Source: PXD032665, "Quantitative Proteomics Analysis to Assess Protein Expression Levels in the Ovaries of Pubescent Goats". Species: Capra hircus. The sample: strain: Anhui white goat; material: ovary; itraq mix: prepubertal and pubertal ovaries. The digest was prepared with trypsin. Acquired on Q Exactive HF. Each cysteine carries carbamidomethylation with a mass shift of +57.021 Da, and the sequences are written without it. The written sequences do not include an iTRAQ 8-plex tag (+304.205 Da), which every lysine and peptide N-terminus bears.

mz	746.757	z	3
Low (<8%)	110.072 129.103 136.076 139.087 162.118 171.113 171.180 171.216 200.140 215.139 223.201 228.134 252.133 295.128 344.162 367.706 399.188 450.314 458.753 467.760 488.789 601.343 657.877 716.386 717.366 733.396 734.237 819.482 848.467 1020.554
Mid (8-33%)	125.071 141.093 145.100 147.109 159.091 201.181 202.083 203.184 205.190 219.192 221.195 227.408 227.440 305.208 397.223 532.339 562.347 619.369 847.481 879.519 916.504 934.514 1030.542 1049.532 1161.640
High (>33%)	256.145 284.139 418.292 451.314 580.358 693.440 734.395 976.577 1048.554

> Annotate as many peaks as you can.
451.314 is y1; 580.358 is y2; 693.440 is y3; 879.519 is y4; 976.577 is y5; 488.789 is y5²⁺; 418.292 is b1; 532.339 is b2; 619.369 is b3; 734.395 is b4; 847.481 is b5; 934.514 is b6; 1048.554 is b7; 1161.640 is b8; 562.347 is y2-H2O; 716.386 is b4-H2O; 717.366 is b4-NH3; 916.504 is b6-H2O; 1030.542 is b7-H2O; 819.482 is a5; 1020.554 is a7; 200.140 is NI-CO internal; 202.083 is NS internal; 215.139 is IT internal; 228.134 is NI internal; 256.145 is PW-CO internal; 284.139 is PW internal; 397.223 is PWL internal; 159.091 is immonium W

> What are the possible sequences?
LNSDISNITPWLEK (0.99)